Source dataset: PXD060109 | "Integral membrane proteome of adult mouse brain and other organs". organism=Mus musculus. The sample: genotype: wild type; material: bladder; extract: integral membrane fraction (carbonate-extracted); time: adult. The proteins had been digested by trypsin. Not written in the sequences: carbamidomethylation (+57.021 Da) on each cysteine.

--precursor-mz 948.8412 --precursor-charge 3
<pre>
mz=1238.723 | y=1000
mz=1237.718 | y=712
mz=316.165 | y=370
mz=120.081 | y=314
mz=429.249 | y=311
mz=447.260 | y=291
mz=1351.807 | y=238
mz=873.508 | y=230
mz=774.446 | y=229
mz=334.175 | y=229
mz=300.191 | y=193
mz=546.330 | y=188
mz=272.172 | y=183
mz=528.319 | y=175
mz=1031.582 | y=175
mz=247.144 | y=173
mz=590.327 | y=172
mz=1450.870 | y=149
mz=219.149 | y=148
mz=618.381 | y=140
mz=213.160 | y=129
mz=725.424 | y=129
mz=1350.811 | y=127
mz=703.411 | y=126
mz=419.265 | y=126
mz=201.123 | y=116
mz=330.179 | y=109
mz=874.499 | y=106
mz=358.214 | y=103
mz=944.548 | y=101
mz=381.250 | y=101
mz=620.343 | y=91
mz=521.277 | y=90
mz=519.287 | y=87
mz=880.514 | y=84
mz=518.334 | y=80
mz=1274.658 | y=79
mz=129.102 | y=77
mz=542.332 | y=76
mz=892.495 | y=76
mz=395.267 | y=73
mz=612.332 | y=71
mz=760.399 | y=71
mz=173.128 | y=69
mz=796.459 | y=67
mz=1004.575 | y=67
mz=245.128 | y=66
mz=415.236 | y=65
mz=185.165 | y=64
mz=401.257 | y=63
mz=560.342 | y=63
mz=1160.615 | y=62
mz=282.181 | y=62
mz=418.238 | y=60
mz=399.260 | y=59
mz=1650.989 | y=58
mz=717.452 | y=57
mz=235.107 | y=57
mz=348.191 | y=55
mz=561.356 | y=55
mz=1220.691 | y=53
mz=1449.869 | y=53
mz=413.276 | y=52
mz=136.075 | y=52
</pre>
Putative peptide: IAAQDLLLAVATDFQNESAVALATAATR
Est. probability: 0.90
Could also be: none
Modified residues: none
Precursor mass error: -0.4 ppm
Intensity explained: 21%
Cleavages seen: 12 of 27
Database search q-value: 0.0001
Taxon: Mus musculus
Order not shown by the fragments: I1-L6, L8-Q15, A25-R28
Annotated peaks: 120.081 imm(F), 330.179 y3-NH3, 418.238 y4, 519.287 y5, 590.327 y6, 612.332 b6, 703.411 y7, 725.424 b7, 774.446 y8, 873.508 y9, 944.548 y10, 1031.582 y11, 1160.615 y12, 1274.658 y13
Further peaks fit a co-eluting peptide: VFSIVIPFLYVGTLISK, charge 2, m/z 948.57; its peaks: 247.144 b2, 334.175 b3, 447.260 b4, 546.330 b5, 561.356 y5, 618.381 y6, 717.452 y7, 880.514 y8, 1237.718 y11, 1449.869 y13